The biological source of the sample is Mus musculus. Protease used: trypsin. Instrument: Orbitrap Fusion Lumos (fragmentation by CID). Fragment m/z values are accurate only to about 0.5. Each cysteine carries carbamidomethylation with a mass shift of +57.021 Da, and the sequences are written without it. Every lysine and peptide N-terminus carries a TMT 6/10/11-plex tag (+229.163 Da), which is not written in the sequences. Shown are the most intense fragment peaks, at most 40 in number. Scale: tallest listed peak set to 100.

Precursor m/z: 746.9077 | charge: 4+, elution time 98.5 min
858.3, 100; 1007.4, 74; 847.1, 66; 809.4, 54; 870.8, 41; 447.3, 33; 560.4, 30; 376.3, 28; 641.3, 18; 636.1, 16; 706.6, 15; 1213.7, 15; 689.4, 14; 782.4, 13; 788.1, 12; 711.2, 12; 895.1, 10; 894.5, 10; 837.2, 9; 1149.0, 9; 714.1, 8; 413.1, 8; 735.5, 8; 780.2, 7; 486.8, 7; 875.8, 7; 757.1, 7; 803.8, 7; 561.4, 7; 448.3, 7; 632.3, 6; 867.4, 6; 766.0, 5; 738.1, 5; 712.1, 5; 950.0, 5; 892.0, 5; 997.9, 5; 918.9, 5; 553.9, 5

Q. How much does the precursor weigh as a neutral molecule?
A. Taking the proton mass 1.00728 off the m/z and then multiplying by 4 gives 2983.602 Da.

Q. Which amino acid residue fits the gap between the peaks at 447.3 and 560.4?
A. Delta = 113.1; match: leucine or isoleucine (L/I) (residue mass 113.1).

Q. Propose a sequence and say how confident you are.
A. SPQVPVTCVDVFRPSNPWELAK [secure, 99%]

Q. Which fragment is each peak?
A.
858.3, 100 b13(2+); 1007.4, 74 b16(2+); 847.1, 66 unknown; 809.4, 54 unknown; 870.8, 41 unknown; 447.3, 33 y2; 560.4, 30 y3; 376.3, 28 y1; 641.3, 18 b4; 636.1, 16 y9(2+); 706.6, 15 b11(2+); 1213.7, 15 unknown; 689.4, 14 y4; 782.4, 13 y18(3+); 788.1, 12 unknown; 711.2, 12 unknown; 895.1, 10 unknown; 894.5, 10 y13(2+); 837.2, 9 y12(2+); 1149.0, 9 b18(2+); 714.1, 8 y10(2+); 413.1, 8 unknown; 735.5, 8 unknown; 780.2, 7 unknown; 486.8, 7 y6(2+); 875.8, 7 unknown; 757.1, 7 unknown; 803.8, 7 unknown; 561.4, 7 y3 isotope; 448.3, 7 y2 isotope; 632.3, 6 unknown; 867.4, 6 unknown; 766.0, 5 unknown; 738.1, 5 unknown; 712.1, 5 unknown; 950.0, 5 b15(2+); 892.0, 5 unknown; 997.9, 5 unknown; 918.9, 5 unknown; 553.9, 5 unknown